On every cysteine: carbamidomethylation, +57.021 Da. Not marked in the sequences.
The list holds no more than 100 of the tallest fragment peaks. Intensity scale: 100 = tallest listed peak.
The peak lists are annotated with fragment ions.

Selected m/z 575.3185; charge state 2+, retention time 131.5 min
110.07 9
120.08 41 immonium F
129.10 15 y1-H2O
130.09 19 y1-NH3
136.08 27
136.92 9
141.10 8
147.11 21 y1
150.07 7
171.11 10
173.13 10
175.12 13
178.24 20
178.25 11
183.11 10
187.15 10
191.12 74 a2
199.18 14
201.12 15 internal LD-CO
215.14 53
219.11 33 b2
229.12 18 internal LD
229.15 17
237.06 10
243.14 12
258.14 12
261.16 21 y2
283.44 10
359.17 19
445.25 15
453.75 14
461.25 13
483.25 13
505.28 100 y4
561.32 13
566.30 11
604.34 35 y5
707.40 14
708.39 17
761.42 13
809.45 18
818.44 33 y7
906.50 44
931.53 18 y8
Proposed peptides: {"AFLDVVPFNK": 0.99}
Calculated monoisotopic mass: 1148.6230 Da
Error: -0.5 ppm
Explained intensity: 48%
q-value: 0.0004
Observed mass: 1148.622 Da
Residues the ladder does not order: A1-F2, D4-V5, P7-F8

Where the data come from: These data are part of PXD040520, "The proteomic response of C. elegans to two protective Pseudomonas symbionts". organism=Caenorhabditis elegans. The study asks how two protective Pseudomonas isolates from the natural C. elegans microbiota change the host proteome. Wild-type worms were raised on peptone-free medium plates with lawns of P. lurida MYb11, P. fluorescens MYb115 or the control E. coli OP50, and were harvested as young adults, with four biological replicates per diet. The sample: material: whole body; genotype: wild type; treatment: Pseudomonas lurida MYb11; time: 12 h post L4 (young adult); medium: peptone-free medium plates. The digest was prepared with trypsin. Run on Orbitrap Fusion Lumos, fragmented with HCD.